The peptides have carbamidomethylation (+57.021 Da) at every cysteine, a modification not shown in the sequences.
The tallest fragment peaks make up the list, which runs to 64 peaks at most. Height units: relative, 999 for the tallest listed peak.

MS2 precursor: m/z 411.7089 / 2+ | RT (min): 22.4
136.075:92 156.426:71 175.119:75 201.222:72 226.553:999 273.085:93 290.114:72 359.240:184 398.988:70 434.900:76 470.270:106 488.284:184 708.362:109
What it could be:
#1 NGYEALR - confident
Formula: C35H55N11O12 | Monoisotopic mass: 821.4032 Da | Error: +0.1 ppm | Protein match: 5-methylthioadenosine/S-adenosylhomocysteine deaminase (SAMN02745226_00708, A0A1M7SBJ2) | Taxon: Fervidobacterium gondwanense | Precursor neutral mass: 821.403 Da
Ions assigned:
175.119	y1
359.240	y3
488.284	y4
708.362	y6
470.270	y4-H2O
136.075	Y immonium

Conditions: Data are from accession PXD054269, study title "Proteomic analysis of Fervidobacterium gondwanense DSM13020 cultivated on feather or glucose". The sample derives from Fervidobacterium gondwanense DSM 13020. Recorded for this sample: strain: DSM 13020; genome: CP126501. The proteins underwent trypsin digestion. The instrument was Orbitrap Exploris 480.